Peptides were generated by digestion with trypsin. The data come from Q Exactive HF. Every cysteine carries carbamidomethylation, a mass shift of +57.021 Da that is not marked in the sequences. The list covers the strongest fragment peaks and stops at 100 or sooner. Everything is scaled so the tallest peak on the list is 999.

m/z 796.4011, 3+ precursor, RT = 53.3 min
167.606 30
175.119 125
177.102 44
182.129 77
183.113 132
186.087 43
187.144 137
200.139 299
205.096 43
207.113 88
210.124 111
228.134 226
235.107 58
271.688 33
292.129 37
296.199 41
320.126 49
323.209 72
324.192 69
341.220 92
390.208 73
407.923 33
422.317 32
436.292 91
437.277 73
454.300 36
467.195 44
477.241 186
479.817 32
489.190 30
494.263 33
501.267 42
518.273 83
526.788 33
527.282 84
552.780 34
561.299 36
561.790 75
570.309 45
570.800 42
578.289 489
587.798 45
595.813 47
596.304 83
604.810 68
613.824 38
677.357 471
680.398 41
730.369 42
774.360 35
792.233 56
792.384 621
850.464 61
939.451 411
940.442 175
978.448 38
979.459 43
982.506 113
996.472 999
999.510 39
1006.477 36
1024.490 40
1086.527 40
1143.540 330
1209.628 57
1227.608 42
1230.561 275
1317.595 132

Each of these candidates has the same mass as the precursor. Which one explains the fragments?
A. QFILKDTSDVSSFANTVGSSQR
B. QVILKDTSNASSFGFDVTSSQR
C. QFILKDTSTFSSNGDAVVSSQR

Answer: B
A count of matched b and y ions gives 4 for A, 13 for B and 4 for C.

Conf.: secure
Ions assigned:
- y1, 175.119
- y3, 390.208
- y4, 477.241
- y5, 578.289
- y6, 677.357
- y7, 792.384
- y8, 939.451
- y9, 996.472
- y10, 1143.540
- y12, 1317.595
- b2, 228.134
- b3, 341.220
- b4, 454.300
- b2-H2O, 210.124
- b3-H2O, 323.209
- b3-NH3, 324.192
- b4-H2O, 436.292
- b4-NH3, 437.277
- b6-NH3, 680.398
- b10-H2O²⁺, 526.788
- b10-NH3²⁺, 527.282
- b11-H2O²⁺, 570.309
- b11-NH3²⁺, 570.800
- b12-H2O²⁺, 613.824
- a2, 200.139
- internal FG-CO, 177.102
- internal NA, 186.087
- internal FG, 205.096
- internal SF-CO, 207.113
- internal SF, 235.107
- internal SFG, 292.129
- internal GFD, 320.126
- internal FGFD, 467.195